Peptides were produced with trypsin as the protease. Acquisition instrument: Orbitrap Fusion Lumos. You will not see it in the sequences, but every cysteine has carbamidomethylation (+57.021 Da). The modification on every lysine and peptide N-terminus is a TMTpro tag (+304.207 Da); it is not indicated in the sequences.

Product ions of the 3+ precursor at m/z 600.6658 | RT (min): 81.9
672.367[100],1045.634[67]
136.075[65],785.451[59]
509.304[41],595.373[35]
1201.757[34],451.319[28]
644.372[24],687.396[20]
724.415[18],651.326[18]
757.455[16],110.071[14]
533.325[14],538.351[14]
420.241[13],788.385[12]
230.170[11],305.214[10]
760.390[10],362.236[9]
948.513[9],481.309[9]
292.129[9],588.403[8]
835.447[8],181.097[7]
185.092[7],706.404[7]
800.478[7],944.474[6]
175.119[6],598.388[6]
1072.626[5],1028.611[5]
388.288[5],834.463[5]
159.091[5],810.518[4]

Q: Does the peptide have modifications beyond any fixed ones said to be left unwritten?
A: The answer is no.

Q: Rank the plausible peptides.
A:
  GFYIYQEGSK	99%

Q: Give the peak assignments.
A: 451.319 -> y(1), 538.351 -> y(2), 595.373 -> y(3), 724.415 -> y(4), 362.236 -> b(1), 509.304 -> b(2), 672.367 -> b(3), 785.451 -> b(4), 948.513 -> b(5), 706.404 -> y(4)-H2O, 834.463 -> y(5)-H2O, 835.447 -> y(5)-NH3, 481.309 -> a(2), 644.372 -> a(3), 757.455 -> a(4), 292.129 -> internal-YQ, 136.075 -> Y immonium, 305.214 -> tag ion

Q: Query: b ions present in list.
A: b1, b2, b3, b4 and b5.

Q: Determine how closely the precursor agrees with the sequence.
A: The calculated m/z equals 600.6656; accordingly, the error equals +0.3 ppm.

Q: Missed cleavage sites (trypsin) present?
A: Zero missed sites.

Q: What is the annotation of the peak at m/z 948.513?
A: The peak at m/z 948.513 is assigned to b(5), which represents the first 5 residues (GFYIY), charge 1+.